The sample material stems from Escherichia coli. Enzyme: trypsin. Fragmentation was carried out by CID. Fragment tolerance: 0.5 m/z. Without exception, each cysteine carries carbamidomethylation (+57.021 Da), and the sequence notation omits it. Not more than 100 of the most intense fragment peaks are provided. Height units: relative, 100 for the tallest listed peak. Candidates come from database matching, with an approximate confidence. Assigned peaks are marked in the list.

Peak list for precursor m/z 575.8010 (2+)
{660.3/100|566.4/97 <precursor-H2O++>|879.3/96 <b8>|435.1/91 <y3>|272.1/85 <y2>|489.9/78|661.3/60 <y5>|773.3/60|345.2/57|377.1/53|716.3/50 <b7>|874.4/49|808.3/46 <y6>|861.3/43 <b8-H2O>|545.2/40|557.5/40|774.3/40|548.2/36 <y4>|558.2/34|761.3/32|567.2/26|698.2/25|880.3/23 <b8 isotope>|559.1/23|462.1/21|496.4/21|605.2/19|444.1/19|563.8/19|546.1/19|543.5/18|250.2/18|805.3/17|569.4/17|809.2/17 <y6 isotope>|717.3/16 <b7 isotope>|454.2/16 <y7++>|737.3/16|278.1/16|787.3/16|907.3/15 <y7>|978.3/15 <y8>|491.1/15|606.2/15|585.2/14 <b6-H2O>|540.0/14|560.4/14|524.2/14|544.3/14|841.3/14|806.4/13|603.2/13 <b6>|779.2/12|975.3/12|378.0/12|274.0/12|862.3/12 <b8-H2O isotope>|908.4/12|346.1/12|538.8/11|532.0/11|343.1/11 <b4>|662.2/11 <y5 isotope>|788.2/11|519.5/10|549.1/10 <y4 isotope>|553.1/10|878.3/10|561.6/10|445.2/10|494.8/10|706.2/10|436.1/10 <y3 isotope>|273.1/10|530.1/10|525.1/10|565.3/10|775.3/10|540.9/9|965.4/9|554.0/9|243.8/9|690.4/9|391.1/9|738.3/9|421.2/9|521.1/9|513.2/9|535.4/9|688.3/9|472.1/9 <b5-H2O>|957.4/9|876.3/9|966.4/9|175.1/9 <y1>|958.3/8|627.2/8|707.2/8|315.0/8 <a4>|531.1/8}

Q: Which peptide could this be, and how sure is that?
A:
  TAAVM[Oxidation]LLM[Dioxidation]PR | probable

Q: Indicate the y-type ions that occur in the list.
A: y1, y2, y3, y4, y5, y6, y7 and y8.

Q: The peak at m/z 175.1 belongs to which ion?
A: The ion y1 gives the peak at m/z 175.1; it corresponds to the last residue (R), charge 1+.

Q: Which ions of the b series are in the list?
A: b4, b6, b7 and b8.